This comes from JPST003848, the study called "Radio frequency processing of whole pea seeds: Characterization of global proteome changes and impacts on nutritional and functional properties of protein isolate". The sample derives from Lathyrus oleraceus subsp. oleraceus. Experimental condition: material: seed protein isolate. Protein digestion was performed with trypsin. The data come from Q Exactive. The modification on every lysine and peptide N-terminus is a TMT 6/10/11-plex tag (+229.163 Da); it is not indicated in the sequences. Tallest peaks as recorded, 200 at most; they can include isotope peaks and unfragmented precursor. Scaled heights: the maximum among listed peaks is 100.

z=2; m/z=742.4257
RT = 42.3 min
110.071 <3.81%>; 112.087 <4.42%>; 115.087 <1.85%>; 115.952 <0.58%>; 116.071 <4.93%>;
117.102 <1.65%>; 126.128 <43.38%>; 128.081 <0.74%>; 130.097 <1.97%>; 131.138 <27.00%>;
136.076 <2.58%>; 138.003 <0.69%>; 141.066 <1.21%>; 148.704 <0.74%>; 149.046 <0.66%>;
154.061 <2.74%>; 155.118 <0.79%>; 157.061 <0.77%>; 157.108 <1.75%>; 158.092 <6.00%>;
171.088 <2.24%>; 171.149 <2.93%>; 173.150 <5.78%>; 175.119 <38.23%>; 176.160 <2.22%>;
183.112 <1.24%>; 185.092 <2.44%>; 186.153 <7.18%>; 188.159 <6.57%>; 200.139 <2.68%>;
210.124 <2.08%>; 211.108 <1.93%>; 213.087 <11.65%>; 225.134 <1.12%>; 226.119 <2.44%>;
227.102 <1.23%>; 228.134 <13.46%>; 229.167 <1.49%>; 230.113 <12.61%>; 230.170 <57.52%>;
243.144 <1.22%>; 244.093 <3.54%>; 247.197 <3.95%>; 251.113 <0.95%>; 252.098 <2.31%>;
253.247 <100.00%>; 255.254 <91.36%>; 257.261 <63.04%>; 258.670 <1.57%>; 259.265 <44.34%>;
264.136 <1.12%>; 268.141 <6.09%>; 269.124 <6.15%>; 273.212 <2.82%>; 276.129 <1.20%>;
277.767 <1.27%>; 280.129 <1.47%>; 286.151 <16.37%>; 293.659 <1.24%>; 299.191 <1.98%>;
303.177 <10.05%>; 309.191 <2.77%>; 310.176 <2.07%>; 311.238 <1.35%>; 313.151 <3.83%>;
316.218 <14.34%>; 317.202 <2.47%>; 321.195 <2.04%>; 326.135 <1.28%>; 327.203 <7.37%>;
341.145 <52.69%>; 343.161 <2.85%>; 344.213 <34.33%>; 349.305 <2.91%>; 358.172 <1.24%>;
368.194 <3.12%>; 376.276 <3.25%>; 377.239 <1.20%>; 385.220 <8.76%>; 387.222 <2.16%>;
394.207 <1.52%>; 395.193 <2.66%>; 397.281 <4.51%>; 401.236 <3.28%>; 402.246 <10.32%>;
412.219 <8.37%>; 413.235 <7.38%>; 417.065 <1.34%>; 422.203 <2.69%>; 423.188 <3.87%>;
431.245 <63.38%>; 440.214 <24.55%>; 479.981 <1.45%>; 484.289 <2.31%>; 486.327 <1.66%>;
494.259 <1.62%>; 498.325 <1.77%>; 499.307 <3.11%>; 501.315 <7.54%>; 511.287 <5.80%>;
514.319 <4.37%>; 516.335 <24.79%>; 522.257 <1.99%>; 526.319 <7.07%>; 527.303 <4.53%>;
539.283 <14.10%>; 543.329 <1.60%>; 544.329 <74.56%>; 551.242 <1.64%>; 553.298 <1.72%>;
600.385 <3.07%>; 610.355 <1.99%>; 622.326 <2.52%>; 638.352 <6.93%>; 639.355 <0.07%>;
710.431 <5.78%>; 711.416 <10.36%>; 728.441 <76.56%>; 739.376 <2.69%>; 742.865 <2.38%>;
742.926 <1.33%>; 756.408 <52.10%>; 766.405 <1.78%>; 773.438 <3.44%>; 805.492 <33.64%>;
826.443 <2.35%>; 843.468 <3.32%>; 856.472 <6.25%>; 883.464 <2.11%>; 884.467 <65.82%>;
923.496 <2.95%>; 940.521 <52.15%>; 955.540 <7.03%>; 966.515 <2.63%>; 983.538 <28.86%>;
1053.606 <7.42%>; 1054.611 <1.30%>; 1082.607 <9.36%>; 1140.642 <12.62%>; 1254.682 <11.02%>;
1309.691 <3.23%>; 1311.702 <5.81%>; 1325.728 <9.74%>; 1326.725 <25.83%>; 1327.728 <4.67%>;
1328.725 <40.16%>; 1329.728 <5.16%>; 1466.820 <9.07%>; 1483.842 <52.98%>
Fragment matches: 175.119 y(1) | 303.177 y(2) | 402.246 y(3) | 501.315 y(4) | 600.385 y(5) | 728.441 y(6) | 843.468 y(7) | 940.521 y(8) | 1053.606 y(9) | 527.303 y(9)++ | 1140.642 y(10) | 344.213 b(1) | 431.245 b(2) | 544.329 b(3) | 756.408 b(5) | 884.467 b(6) | 983.538 b(7) | 1082.607 b(8) | 157.108 y(1)-H2O | 158.092 y(1)-NH3 | 286.151 y(2)-NH3 | 385.220 y(3)-NH3 | 484.289 y(4)-NH3 | 711.416 y(6)-NH3 | 826.443 y(7)-NH3 | 923.496 y(8)-NH3 | 413.235 b(2)-H2O | 526.319 b(3)-H2O | 739.376 b(5)-NH3 | 966.515 b(7)-NH3 | 316.218 a(1) | 516.335 a(3) | 856.472 a(6) | 955.540 a(7) | 1054.611 a(8) | 1483.842 prec | 185.092 PD-CO internal | 200.139 QV-CO internal | 213.087 PD internal | 228.134 QV internal | 244.093 DQ internal | 327.203 QVV internal | 341.145 PDQ internal | 343.161 DQV internal | 440.214 PDQV internal | 539.283 PDQVV internal | 638.352 PDQVVV internal | 112.087 immonium R-NH3 | 230.170 whole tag | 126.128 tag reporter | 131.138 tag reporter | 639.355 PDQVVV internal M+1
Suggested sequence: NSLPDQVVVQR, 0.99
Elemental formula: C61[13C]4H111N18[15N]O20; Calculated mass: 1482.8357 Da; Precursor error: +0.8 ppm; Explained intensity: 60%; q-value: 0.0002; Protein match: Eukaryotic translation initiation factor 6 (EIF6, A0A9D5BJV4); Position in protein: 86-96; Organism: Pisum sativum; Residues the ladder does not order: none